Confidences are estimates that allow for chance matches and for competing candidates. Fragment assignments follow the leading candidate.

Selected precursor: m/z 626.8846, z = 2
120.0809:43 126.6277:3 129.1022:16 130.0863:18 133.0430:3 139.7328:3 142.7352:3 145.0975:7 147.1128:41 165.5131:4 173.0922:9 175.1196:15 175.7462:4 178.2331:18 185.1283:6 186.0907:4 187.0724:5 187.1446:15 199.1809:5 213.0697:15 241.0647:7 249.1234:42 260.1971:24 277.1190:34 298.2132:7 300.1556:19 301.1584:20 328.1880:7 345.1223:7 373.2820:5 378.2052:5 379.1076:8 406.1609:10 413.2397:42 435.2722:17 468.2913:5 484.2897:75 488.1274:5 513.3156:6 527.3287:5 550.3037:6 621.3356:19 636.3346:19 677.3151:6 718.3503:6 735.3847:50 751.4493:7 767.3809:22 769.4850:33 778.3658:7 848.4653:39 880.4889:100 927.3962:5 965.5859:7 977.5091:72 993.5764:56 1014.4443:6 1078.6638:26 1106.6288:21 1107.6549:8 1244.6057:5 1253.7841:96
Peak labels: 129.1022 y1-H2O+ | 130.0863 y1-NH3+ | 147.1128 y1+ | 260.1971 y2+ | 300.1556 int(LGE) | 328.1880 int(VLD) | 373.2820 y3+ | 413.2397 int(LGEL) | 484.2897 b4+ | 751.4493 b7+ | 769.4850 y7+ | 880.4889 b8+ | 965.5859 a9+ | 993.5764 b9+ | 1078.6638 y10-H2O+
Proposed sequence: RVLDPLGELIK (near certain)
Modifications: none
Backbone bonds with an ion: 5 of 10

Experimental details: The study covers Spodoptera frugiperda and Trichoplusia ni. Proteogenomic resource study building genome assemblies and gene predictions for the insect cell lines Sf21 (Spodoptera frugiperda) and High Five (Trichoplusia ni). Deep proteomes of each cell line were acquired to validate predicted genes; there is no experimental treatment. Enzyme used for proteolysis: trypsin. Where isotope peaks gave a fragment's charge, it was converted to its singly charged m/z.